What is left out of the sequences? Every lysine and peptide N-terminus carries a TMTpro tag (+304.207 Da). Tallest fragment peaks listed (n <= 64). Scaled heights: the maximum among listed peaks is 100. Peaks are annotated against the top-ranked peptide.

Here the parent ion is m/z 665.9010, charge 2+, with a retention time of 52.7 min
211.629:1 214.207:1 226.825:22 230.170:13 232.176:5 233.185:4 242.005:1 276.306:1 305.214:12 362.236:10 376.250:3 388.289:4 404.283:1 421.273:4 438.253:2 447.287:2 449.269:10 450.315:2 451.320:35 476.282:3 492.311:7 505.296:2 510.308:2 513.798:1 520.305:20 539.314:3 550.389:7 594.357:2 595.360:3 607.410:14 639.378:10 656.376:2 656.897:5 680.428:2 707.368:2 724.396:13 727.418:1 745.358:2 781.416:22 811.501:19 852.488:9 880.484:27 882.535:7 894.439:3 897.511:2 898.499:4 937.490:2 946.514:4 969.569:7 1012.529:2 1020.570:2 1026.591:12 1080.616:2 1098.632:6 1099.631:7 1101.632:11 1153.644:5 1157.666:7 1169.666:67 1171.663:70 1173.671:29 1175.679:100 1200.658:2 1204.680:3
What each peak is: 305.214: tag ion, 362.236: b1, 421.273: a2, 449.269: b2, 451.320: y1, 476.282: y7-H2O++, 492.311: a3, 520.305: b3, 550.389: y2, 607.410: y3, 656.897: prec-H2O++, 724.396: b5, 781.416: b6, 811.501: y5, 852.488: a7, 880.484: b7, 882.535: y6, 969.569: y7
Peptide call: GSAFGGVK (confidence 99%)
Mods: only the fixed ones; Chemical formula: C48[13C]14H101N11[15N]4O16; Calculated monoisotopic mass: 1329.7902 Da; Error: -2.1 ppm; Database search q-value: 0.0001; Protein match: S-(hydroxymethyl)glutathione dehydrogenase (adhC, Q6MPF7); Precursor neutral mass: 1329.787 Da; Order taken from the database: F4-G5

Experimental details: Taxonomy: Bdellovibrio bacteriovorus HD100. Sample conditions: strain: HD100 and K-12 MG1655; material: cell pellet; genotype: wild type; medium: Ca/HEPES buffer. The digest was prepared with trypsin. Source instrument: Orbitrap Fusion Lumos.